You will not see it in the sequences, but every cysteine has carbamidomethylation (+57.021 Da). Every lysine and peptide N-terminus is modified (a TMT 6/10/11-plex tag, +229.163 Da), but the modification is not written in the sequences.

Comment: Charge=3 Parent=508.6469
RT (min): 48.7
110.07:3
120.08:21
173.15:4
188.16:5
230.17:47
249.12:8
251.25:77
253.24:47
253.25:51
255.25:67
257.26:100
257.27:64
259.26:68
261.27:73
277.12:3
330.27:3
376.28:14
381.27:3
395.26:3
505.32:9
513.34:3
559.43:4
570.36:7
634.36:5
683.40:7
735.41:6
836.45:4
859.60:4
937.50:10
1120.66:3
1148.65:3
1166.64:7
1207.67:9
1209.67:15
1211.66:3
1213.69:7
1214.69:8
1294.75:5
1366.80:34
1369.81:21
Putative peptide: KTTTEEK
Confidence: high
Monoisotopic mass: 1522.9175 Da | Share of listed intensity explained: 13% | Bonds covered: 6 of 6 | Order not shown by the fragments: none
Peak annotations:
110.07:3 = ?
120.08:21 = ?
173.15:4 = ?
188.16:5 = ?
230.17:47 = intact tag
249.12:8 = ?
251.25:77 = ?
253.24:47 = ?
253.25:51 = ?
255.25:67 = ?
257.26:100 = ?
257.27:64 = ?
259.26:68 = ?
261.27:73 = ?
277.12:3 = ?
330.27:3 = ?
376.28:14 = y1
381.27:3 = ?
395.26:3 = b3 2+
505.32:9 = y2
513.34:3 = ?
559.43:4 = a1
570.36:7 = ?
634.36:5 = y3
683.40:7 = ?
735.41:6 = y4
836.45:4 = y5
859.60:4 = ?
937.50:10 = y6
1120.66:3 = a6
1148.65:3 = b6
1166.64:7 = ?
1207.67:9 = ?
1209.67:15 = ?
1211.66:3 = ?
1213.69:7 = ?
1214.69:8 = ?
1294.75:5 = ?
1366.80:34 = ?
1369.81:21 = ?

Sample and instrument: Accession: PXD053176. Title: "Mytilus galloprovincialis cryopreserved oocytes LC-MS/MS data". In terms of species, the sample is from Mytilus galloprovincialis. Sample conditions: material: oocytes; multiplexed conditions: seawater control, DMSO 1.5 M, ethylene glycol 1.5 M, each cryoprotectant with flash freezing or monitored slow freezing; fraction: 4. Proteins were cut into peptides with trypsin. Source instrument: LTQ Orbitrap Elite.